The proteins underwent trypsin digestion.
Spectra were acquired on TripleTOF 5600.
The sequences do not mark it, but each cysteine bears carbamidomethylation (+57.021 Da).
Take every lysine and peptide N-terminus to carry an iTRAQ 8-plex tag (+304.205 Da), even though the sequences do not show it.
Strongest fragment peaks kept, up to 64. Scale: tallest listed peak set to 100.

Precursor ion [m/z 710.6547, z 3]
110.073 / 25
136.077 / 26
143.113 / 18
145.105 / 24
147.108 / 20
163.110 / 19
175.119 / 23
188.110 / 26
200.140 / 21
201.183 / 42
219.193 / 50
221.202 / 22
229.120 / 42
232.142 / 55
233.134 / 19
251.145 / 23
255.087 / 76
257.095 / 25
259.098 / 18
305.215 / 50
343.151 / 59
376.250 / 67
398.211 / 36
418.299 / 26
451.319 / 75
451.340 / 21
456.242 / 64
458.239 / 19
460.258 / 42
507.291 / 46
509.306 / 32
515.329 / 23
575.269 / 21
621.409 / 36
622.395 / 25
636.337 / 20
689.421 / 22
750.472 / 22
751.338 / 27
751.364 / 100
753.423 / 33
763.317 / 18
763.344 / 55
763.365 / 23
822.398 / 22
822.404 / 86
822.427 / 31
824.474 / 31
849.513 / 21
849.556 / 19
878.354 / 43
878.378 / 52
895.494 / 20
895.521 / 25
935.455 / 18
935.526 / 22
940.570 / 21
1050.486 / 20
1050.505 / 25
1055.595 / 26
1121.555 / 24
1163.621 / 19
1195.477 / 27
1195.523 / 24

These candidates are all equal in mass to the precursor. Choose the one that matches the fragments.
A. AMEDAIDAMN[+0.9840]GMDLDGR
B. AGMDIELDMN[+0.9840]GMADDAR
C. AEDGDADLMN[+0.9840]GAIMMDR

Choose A, AMEDAIDAMN[+0.9840]GMDLDGR.

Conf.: 0.99
Matched peaks:
b(4)	751.36
b(1)	376.25
y(2)	232.14
y(7)	763.34
y(8)	878.38
intact tag	305.22
b(2)	507.29
y(4)	460.26
y(11)	1195.48
b(7)	1050.51
b(8)	1121.56
y(1)	175.12
b(5)	822.40
y(5)	575.27
b(3)	636.34